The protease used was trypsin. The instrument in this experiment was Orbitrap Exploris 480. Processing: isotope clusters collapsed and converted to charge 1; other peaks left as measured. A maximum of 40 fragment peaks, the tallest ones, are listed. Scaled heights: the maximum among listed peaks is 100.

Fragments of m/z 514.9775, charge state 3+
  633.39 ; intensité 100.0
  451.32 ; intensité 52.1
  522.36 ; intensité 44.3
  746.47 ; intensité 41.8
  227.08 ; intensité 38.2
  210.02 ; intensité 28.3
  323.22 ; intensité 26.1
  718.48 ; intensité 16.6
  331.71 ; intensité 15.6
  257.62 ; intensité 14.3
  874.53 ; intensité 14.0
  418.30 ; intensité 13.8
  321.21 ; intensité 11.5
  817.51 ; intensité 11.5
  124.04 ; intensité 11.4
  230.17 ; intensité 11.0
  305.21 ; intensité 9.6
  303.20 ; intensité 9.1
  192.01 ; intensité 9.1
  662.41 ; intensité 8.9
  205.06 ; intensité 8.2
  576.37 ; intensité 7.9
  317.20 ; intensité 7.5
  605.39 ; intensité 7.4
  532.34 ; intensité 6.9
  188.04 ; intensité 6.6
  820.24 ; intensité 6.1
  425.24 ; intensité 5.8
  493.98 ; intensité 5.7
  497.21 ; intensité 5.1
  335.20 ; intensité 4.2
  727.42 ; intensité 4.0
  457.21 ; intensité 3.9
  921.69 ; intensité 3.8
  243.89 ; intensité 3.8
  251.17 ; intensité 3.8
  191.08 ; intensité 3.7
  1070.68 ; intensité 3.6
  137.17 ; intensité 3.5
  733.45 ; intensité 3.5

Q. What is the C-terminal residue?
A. Lysine, i.e. K.

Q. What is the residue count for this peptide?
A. 10 amino acid residues.

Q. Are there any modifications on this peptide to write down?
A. Yes, report a TMTpro tag on the N-terminus, oxidation on M8 and a TMTpro tag on K10.

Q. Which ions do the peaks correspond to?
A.
- 451.32: y1 +K(tmtpro)
- 522.36: y2 +A
- 335.20: y3^2 +M(ox)
- 418.30: b1 +(tmtpro)-L
- 576.37: b3 +TG
- 633.39: b4 +G
- 746.47: b5 +L
- 817.51: b6 +A
- 874.53: b7 +G
- 303.20: y3-CH4SO^2
- 662.41: y4-CH4SO
- 733.45: y5-CH4SO
- 605.39: a4
- 718.48: a5
- 205.06: int. GM(ox)
- 305.21: cleaved tag

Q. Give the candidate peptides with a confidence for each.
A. (tmtpro)-LTGGLAGM(ox)AK(tmtpro)
Confidence in the match: confident, 99%

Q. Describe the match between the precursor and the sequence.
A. The error is +0.7 ppm, given a calculated m/z of 514.9772.

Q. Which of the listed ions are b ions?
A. b1, b3, b4, b5, b6 and b7.

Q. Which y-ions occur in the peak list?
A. y1, y2 and y3.

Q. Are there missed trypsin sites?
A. Zero.